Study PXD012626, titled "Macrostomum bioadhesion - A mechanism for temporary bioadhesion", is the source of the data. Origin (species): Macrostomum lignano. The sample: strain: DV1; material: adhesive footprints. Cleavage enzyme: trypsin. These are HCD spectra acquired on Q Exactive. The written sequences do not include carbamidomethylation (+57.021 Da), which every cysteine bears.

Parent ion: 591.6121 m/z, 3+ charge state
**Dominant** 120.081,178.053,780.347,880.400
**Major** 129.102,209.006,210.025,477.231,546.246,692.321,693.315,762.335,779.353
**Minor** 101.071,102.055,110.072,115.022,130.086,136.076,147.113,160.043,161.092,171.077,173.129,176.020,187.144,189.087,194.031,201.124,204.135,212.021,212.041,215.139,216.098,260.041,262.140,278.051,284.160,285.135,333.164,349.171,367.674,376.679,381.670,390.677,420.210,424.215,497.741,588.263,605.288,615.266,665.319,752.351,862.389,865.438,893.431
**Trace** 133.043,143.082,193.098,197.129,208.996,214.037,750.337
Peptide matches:
#1 CRSAAFSITSSQGASDK, probability 0.99
Molecular formula: C71H117N23O28S
Calculated monoisotopic mass: 1771.8159 Da
Precursor mass error: -0.8 ppm
Explained intensity: 65%
Backbone bonds with an ion: 12 of 16
Peak identities: 101.071: immonium Q; 120.081: immonium F; 129.102: y(1)-H2O; 130.086: y(1)-NH3; 133.043: a(1); 143.082: int AA; 147.113: y(1); 161.092: int TS-CO; 171.077: int TS-H2O; 173.129: int SI-CO; 187.144: int IT-CO; 189.087: int TS; 197.129: int IT-H2O; 201.124: int SI; 215.139: int IT; 216.098: int SQ; 262.140: y(2); 349.171: y(3); 381.670: b(7)-H2O^2+; 390.677: b(7)^2+; 420.210: y(4); 477.231: y(5); 497.741: b(9)^2+; 546.246: b(5); 588.263: y(6)-NH3; 605.288: y(6); 665.319: a(6); 692.321: y(7); 693.315: b(6); 752.351: a(7); 762.335: b(7)-H2O; 779.353: y(8); 780.347: b(7); 862.389: y(9)-H2O; 865.438: a(8); 880.400: y(9); 893.431: b(8)